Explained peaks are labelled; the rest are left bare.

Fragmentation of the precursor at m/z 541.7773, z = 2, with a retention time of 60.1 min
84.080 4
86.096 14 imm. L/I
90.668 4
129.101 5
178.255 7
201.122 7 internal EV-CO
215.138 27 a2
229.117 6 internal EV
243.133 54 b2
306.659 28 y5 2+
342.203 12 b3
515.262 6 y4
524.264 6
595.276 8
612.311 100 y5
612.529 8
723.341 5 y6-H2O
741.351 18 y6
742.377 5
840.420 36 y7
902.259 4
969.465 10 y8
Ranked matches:
- IEVEPPNER, probability 0.99
Modified residues: none; Elemental formula: C46H75N13O17; Calculated monoisotopic mass: 1081.5404 Da; Share of listed intensity explained: 87%; Order not fixed by the main ion series: P6-R9

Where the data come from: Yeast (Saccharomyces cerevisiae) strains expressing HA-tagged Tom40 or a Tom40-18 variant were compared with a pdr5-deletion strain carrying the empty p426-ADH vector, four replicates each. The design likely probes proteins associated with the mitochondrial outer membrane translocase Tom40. Sample conditions: organism: Saccharomyces cerevisiae. Digested with trypsin. The peptide ions were fragmented by HCD.